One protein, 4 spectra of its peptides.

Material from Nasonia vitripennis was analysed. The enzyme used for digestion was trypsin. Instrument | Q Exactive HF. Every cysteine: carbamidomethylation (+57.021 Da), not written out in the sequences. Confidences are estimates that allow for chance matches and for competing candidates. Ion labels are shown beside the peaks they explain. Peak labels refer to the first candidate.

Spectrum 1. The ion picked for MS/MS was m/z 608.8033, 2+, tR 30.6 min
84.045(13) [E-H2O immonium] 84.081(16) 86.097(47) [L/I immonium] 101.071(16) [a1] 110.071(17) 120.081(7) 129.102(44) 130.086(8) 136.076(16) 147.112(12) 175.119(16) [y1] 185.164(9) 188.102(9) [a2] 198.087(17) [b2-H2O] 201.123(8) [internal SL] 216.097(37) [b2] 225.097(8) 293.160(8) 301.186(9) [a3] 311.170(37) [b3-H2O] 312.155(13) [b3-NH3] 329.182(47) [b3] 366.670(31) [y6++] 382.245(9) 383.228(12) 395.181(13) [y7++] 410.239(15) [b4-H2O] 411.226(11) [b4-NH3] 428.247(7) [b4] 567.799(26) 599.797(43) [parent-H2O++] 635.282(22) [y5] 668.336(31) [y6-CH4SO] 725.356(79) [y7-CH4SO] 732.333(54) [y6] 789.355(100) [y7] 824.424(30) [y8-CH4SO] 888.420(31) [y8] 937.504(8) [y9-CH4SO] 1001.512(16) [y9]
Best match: QSLVGPPESM(ox)R
Probability correct: 99%
Alternative assignments: none

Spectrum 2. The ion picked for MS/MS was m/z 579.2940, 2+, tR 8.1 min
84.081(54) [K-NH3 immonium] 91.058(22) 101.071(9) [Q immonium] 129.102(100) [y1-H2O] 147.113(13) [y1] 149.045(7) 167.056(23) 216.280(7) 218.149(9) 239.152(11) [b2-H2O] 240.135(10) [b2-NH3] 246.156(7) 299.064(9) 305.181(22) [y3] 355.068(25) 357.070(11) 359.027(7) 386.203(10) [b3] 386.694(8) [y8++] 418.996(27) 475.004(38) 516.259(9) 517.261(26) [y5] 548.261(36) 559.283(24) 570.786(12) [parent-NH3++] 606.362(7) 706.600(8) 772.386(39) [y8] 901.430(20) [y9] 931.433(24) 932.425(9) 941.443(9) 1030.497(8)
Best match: KQEPSAPDASK
Probability correct: 99%
Alternative assignments: none

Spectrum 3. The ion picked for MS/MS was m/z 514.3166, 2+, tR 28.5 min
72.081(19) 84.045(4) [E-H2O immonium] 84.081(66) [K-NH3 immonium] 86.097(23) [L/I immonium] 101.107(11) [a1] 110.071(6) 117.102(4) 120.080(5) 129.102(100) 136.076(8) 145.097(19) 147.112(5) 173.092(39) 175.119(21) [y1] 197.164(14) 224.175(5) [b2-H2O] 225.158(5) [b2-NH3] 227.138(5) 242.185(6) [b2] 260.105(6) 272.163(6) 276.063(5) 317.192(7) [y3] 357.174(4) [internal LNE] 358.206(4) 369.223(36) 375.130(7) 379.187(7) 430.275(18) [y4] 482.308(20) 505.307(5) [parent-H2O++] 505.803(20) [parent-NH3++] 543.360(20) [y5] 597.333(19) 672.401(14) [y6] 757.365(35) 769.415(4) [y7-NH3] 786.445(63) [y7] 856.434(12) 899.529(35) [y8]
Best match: KLNEIIAAR
Probability correct: 99%
Alternative assignments: none
Further peaks fit a co-eluting peptide: TAVCDIPPR (2+, m/z 514.76): b2 173.092, y3 369.223, y4 482.308, y5 597.333, y6 757.365, y7 856.434

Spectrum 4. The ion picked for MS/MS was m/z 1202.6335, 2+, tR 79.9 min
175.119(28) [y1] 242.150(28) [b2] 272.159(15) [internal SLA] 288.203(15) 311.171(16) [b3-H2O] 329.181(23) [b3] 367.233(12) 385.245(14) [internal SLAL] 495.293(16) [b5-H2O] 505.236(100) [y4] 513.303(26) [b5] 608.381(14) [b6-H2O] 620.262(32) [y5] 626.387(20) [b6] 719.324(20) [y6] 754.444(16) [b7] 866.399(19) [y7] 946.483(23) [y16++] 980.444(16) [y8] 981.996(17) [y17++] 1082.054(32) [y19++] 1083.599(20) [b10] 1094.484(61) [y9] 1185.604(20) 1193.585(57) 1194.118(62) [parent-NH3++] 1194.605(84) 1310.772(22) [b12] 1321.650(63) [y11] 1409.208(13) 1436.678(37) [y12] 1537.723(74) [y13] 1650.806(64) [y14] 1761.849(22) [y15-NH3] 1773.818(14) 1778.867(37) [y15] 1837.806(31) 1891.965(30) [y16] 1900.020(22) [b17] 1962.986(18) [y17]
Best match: LQSLALQLTDKVNNFVDSNER
Probability correct: 90%
Alternative assignments: none

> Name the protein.
Eukaryotic translation initiation factor 3 subunit C (A0A7M7QF20).

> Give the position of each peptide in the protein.
KQEPSAPDASK (186-196), KLNEIIAAR (309-317), QSLVGPPESMR (688-698), LQSLALQLTDKVNNFVDSNER (816-836).

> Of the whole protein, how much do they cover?
The peptides include 52 of the 886 residues of the protein (6%).